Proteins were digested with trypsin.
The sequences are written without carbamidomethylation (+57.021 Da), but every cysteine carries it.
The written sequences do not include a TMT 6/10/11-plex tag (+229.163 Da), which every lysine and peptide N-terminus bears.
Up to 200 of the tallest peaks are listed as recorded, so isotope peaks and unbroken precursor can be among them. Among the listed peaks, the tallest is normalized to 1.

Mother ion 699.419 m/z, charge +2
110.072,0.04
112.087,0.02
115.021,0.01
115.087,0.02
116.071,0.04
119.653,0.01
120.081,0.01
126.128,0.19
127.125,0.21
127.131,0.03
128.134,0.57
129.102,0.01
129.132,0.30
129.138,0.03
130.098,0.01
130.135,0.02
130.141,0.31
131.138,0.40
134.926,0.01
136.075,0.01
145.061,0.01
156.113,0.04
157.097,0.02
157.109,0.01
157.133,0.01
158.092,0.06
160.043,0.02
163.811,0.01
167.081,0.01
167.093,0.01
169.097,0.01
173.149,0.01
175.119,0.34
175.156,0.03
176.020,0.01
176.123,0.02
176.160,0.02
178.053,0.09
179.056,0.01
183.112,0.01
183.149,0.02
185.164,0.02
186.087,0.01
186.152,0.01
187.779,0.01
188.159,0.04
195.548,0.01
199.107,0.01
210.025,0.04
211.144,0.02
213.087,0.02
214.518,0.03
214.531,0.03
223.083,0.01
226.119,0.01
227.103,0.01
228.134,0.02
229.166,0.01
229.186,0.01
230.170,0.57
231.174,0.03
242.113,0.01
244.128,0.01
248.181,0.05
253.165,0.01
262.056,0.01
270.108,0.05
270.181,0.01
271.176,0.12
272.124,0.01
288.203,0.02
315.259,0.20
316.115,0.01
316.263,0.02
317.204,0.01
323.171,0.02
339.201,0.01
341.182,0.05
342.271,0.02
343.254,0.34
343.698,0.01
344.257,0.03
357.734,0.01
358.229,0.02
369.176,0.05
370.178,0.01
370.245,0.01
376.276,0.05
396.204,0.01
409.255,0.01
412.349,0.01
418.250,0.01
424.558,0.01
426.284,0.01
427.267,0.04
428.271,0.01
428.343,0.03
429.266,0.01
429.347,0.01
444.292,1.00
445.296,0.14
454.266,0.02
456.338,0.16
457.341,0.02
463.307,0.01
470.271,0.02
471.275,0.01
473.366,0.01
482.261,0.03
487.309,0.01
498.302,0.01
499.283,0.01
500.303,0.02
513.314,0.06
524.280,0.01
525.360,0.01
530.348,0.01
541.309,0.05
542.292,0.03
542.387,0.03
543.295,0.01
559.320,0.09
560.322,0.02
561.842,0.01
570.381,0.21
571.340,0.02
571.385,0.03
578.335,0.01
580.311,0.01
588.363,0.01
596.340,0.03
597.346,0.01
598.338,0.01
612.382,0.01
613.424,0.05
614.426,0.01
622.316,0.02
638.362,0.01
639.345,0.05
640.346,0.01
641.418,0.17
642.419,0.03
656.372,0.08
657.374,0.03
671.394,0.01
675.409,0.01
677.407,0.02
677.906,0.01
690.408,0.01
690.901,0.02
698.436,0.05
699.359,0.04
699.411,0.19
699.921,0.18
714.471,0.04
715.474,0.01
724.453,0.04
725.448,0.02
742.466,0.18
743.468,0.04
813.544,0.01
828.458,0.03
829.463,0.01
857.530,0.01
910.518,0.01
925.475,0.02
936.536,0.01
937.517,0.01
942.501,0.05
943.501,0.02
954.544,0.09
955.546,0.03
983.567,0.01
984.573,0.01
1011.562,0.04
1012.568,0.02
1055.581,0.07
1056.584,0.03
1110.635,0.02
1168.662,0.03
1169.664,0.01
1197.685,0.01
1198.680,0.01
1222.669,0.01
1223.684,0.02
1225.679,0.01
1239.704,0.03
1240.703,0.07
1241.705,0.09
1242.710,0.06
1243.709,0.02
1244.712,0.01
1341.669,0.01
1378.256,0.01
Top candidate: LLNATPN(+0.98)GVIR
Est. probability: 99%
Molecular formula: C59[13C]4H109N16[15N]O18; Calculated mass: 1396.8241 Da; Share of listed intensity explained: 75%; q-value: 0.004; Measured neutral mass: 1396.823 Da
Fragment ions:
444.292	y(4)
230.170	whole tag
128.134	tag reporter
131.138	tag reporter
175.119	y(1)
343.254	b(1)
130.141	tag reporter
129.132	tag reporter
127.125	tag reporter
570.381	b(3)
315.259	a(1)
126.128	tag reporter
742.466	b(5)
641.418	b(4)
456.338	b(2)
445.296	y(4)+i
271.176	y(2)-NH3
559.320	y(5)
954.544	b(7)
656.372	y(6)
1055.581	y(10)
158.092	y(1)-NH3
942.501	y(9)
639.345	y(6)-NH3
613.424	a(4)
369.176	internal PN(+0.98)GV
270.108	internal PN(+0.98)G
427.267	y(4)-NH3
1011.562	b(8)
714.471	a(5)
743.468	b(5)+i
724.453	b(5)-H2O
955.546	b(7)+i
828.458	y(8)
571.385	b(3)+i
642.419	b(4)+i
428.343	a(2)
542.292	y(5)-NH3
1056.584	y(10)+i
657.374	y(6)+i
231.174	whole tag+i
344.257	b(1)+i
542.387	a(3)
482.261	internal PN(+0.98)GVI
129.138	tag reporter
127.131	tag reporter
112.087	immonium R-NH3
1110.635	b(9)
457.341	b(2)+i
213.087	internal PN(+0.98)
130.135	tag reporter
1012.568	b(8)+i
943.501	y(9)+i
690.901	precursor-NH3^2
288.203	y(2)
228.134	internal LN
560.322	y(5)+i
157.097	internal GV
316.263	a(1)+i
925.475	y(9)-NH3
176.123	y(1)+i
270.181	internal GVI
983.567	a(8)
937.517	b(7)-NH3
157.109	y(1)-H2O
186.087	internal NA
199.107	internal TP
690.408	precursor-H2O^2
640.346	y(6)-NH3+i
829.463	y(8)+i
715.474	a(5)+i
429.347	a(2)+i
936.536	b(7)-H2O
272.124	internal N(+0.98)GV
129.102	internal GV-CO
614.426	a(4)+i
426.284	y(4)-H2O
543.295	y(5)-NH3+i
428.271	y(4)-NH3+i
370.245	y(3)-NH3
370.178	internal PN(+0.98)GV+i
984.573	a(8)+i